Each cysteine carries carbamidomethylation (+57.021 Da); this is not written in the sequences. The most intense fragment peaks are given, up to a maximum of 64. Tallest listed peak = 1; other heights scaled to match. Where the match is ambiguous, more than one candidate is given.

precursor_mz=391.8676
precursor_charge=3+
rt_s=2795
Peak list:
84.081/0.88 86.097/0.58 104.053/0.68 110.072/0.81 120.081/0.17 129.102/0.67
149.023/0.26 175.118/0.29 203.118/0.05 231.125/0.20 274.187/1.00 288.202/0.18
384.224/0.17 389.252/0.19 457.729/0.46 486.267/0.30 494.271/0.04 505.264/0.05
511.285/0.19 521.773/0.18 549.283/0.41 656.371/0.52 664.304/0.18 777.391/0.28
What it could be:
1) MKHLDCTLR [99%]
Mods: only the fixed ones
Mass error: +1.3 ppm
Backbone bonds with an ion: 8 of 8
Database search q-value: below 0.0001
Protein: Aldolase/synthase (PP_1791, Q88LY5)
Location: 1-9
Organism: Pseudomonas putida
Stretches of unproven order: none
Identified fragments: 84.081 (immonium K-NH3), 86.097 (immonium L/I), 104.053 (immonium M), 110.072 (immonium H), 175.118 (y(1)), 288.202 (y(2)), 389.252 (y(3)), 457.729 (y(7)²⁺), 494.271 (internal-KHLD), 521.773 (y(8)²⁺), 549.283 (y(4)), 664.304 (y(5)), 777.391 (y(6))

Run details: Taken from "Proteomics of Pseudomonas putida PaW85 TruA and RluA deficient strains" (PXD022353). Material from Pseudomonas putida KT2440 was analysed. Experimental condition: strain: PaW85 (KT2440 isogenic); material: whole cells; genotype: wild type; medium: M9 glucose + casamino acids; time: mid-log phase. Protease: trypsin. The mass spectrometer used for acquisition was LTQ Orbitrap XL.